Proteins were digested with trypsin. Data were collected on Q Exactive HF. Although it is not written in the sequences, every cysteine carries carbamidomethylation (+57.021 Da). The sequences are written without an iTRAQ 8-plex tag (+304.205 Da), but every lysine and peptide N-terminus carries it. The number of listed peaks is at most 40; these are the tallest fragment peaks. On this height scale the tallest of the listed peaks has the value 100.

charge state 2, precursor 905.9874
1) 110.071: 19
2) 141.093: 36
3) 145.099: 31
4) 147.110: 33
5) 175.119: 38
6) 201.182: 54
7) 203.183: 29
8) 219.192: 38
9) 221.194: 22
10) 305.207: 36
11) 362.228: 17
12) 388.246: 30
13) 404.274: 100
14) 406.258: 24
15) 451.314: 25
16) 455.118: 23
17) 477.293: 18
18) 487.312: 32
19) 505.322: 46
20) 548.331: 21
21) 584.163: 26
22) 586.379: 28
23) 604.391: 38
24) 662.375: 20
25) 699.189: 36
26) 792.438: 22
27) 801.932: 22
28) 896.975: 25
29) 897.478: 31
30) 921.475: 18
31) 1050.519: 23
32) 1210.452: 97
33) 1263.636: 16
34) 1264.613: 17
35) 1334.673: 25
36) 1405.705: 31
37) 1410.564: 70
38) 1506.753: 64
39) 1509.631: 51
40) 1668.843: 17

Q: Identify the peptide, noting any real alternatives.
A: TAANVEEAFINTAR 99%

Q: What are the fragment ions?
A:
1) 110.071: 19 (n/a)
2) 141.093: 36 (n/a)
3) 145.099: 31 (n/a)
4) 147.110: 33 (n/a)
5) 175.119: 38 (y1)
6) 201.182: 54 (n/a)
7) 203.183: 29 (n/a)
8) 219.192: 38 (n/a)
9) 221.194: 22 (n/a)
10) 305.207: 36 (n/a)
11) 362.228: 17 (n/a)
12) 388.246: 30 (n/a)
13) 404.274: 100 (n/a)
14) 406.258: 24 (b1)
15) 451.314: 25 (n/a)
16) 455.118: 23 (n/a)
17) 477.293: 18 (b2)
18) 487.312: 32 (n/a)
19) 505.322: 46 (n/a)
20) 548.331: 21 (b3)
21) 584.163: 26 (n/a)
22) 586.379: 28 (n/a)
23) 604.391: 38 (n/a)
24) 662.375: 20 (b4)
25) 699.189: 36 (n/a)
26) 792.438: 22 (y7)
27) 801.932: 22 (n/a)
28) 896.975: 25 (precursor-H2O^2+)
29) 897.478: 31 (precursor-NH3^2+)
30) 921.475: 18 (y8)
31) 1050.519: 23 (y9)
32) 1210.452: 97 (n/a)
33) 1263.636: 16 (y11)
34) 1264.613: 17 (n/a)
35) 1334.673: 25 (y12)
36) 1405.705: 31 (y13)
37) 1410.564: 70 (n/a)
38) 1506.753: 64 (n/a)
39) 1509.631: 51 (n/a)
40) 1668.843: 17 (n/a)

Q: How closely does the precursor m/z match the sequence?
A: Taking 905.9837 as the calculated m/z, the error equals +4.1 ppm.

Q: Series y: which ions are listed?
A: y1, y7, y8, y9, y11, y12 and y13.

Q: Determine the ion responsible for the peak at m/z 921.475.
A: m/z 921.475 is labelled y8, which refers to the last 8 residues (EAFINTAR), charge 1+.